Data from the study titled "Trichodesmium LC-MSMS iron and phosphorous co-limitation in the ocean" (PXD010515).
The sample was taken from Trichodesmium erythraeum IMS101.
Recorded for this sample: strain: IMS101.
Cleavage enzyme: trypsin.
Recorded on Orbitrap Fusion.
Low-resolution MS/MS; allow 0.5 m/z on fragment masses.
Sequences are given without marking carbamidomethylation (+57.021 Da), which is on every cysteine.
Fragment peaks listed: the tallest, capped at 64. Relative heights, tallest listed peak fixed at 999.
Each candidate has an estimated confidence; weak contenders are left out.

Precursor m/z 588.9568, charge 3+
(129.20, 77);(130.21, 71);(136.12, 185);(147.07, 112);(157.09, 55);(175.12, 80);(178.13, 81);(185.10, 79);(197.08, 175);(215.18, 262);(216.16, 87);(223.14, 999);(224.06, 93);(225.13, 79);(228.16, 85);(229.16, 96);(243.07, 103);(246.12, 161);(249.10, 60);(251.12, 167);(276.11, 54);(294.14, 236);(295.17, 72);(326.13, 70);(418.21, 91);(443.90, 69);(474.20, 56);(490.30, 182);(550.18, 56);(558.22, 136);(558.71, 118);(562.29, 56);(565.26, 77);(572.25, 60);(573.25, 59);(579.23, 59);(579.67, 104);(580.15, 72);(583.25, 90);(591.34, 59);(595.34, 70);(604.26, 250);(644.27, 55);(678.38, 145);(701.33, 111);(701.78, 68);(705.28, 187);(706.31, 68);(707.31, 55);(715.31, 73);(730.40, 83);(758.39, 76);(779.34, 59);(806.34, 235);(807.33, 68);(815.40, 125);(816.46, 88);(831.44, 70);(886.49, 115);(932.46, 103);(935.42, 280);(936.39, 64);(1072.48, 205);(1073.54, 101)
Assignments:
immonium Y	136.12
y1	147.07
y3 2+	197.08
a2	223.14
b2	251.12
y2-H2O	276.11
y2	294.14
y8 2+	443.90
y4	490.30
precursor-H2O 3+	583.25
y5	591.34
y12 2+	644.27
y6	678.38
y13 2+	701.33
y7	815.40
y8	886.49
y10	1072.48
y10 M+1	1073.54
Proposed peptide: SYLNNTGEAHSTPVFK
Estimated confidence: 0.99
PTMs: none; Chemical formula: C78H117N21O26; Matched intensity: 42%; Protein: Phycobilisome protein (Tery_0996, Q117F0); Protein's organism: Trichodesmium erythraeum; Specificity: one end was not made by the enzyme; Order taken from the database: S1-Y2, N5-T6, G7-E8